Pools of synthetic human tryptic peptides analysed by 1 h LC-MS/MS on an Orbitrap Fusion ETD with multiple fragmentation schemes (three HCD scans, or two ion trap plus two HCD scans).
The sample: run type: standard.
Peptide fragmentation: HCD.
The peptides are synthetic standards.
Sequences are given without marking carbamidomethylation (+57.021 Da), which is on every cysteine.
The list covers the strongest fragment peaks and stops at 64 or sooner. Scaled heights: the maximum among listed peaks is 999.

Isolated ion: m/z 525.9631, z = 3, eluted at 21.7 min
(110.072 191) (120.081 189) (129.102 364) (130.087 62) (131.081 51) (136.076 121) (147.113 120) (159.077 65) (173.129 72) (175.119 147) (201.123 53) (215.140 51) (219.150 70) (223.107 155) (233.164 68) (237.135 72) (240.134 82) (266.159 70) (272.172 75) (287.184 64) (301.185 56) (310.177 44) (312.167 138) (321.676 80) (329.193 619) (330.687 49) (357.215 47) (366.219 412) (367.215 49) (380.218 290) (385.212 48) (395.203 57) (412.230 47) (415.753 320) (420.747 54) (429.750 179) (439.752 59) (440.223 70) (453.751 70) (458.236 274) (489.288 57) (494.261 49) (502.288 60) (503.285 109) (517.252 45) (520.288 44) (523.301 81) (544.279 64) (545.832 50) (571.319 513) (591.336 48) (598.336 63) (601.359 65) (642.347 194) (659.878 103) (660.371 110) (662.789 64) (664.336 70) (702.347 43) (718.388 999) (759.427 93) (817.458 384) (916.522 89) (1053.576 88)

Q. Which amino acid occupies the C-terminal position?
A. R = arginine.

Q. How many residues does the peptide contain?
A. 14 residues.

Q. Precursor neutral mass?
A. 1574.867 Da = 3 × (m/z − 1.00728).

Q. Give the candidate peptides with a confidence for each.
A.
- ASVHKHVVFLEPGR: 99%

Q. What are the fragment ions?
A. 110.07 H immonium, 120.08 F immonium, 131.08 a2, 159.08 b2, 175.12 y1, 237.14 int(VH), 240.13 b3-H2O, 266.16 int(HK), 312.17 y3-NH3, 321.68 b6-H2O++, 329.19 y3, 330.69 b6++, 380.22 b7++, 395.20 b4, 420.75 b8-H2O++, 429.75 b8++, 440.22 y4-H2O, 458.24 y4, 502.29 y13+++, 503.29 b9++, 520.29 precursor-NH3+++, 523.30 b5, 571.32 y5, 591.34 y10++, 642.35 b6-H2O, 659.88 y11++, 718.39 y6, 759.43 b7, 817.46 y7, 916.52 y8, 1053.58 y9